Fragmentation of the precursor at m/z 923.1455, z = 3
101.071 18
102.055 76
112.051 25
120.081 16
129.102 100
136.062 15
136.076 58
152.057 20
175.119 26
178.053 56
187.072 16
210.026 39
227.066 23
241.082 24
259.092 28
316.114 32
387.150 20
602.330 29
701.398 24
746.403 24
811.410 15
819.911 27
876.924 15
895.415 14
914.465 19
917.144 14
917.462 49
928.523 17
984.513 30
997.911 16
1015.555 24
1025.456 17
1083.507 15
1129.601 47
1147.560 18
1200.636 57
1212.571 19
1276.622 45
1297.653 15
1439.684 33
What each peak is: 175.119: y1 +R | 602.330: y5 | 701.398: y6 +V | 928.523: y8 +NL | 1015.555: y9 +S | 1129.601: y10 +N | 1200.636: y11 +A | 746.403: y13²⁺ +YK | 984.513: b9 | 1276.622: b11 +YE | 1439.684: b12 +Y | 819.911: b14²⁺ +KA | 917.144: precursor-H2O³⁺ | 917.462: precursor-NH3³⁺ | 187.072: internal AD | 101.071: Imm-Q | 102.055: Imm-E | 136.076: Imm-Y
Match: [+42.0106]-ADVTARSLQYEYKANSNLVLQADR
Estimated confidence: 90%
Modifications: acetylation on the N-terminus
Formula: C119H191N35O41
Theoretical neutral mass: 2766.3937 Da
Precursor error: +7.6 ppm
Matched intensity: 52%
Bonds covered: 10 of 23
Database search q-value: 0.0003

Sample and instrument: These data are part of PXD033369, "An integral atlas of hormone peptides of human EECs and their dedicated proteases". Origin (species): Homo sapiens. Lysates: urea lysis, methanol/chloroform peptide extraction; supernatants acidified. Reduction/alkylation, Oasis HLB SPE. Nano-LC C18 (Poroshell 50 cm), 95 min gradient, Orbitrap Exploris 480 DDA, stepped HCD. Sample conditions: genotype: PCSK1 and PCSK2 double knockout. Digested with trypsin. The mass spectrometer used for acquisition was Orbitrap Exploris 480.